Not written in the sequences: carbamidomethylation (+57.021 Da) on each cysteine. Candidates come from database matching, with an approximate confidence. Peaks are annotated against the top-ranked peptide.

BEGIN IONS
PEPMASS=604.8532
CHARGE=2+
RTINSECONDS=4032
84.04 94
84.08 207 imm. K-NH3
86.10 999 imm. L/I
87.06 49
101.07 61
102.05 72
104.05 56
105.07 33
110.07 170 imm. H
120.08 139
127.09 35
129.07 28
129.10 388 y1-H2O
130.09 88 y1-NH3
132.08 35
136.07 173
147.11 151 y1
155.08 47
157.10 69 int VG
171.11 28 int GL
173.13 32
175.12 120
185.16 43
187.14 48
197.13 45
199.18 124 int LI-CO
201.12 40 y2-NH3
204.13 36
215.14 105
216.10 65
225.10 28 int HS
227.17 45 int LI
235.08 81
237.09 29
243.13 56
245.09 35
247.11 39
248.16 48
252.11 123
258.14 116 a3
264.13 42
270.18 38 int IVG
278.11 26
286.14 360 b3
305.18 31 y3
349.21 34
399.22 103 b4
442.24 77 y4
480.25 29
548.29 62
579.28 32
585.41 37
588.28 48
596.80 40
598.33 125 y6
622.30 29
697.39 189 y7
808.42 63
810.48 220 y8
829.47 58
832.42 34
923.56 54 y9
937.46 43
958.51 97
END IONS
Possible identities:
1) DGLIIVGVHSAK (confident)
Chemical formula: C54H93N15O16; Monoisotopic mass: 1207.6925 Da; Protein's organism: Sparus aurata; Neutral mass: 1207.692 Da

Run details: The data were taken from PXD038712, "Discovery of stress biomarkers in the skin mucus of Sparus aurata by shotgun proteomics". The specimen is from Sparus aurata. The sample: material: skin mucus; treatment: hypoxia. Cleaved with trypsin. Instrument: Q Exactive.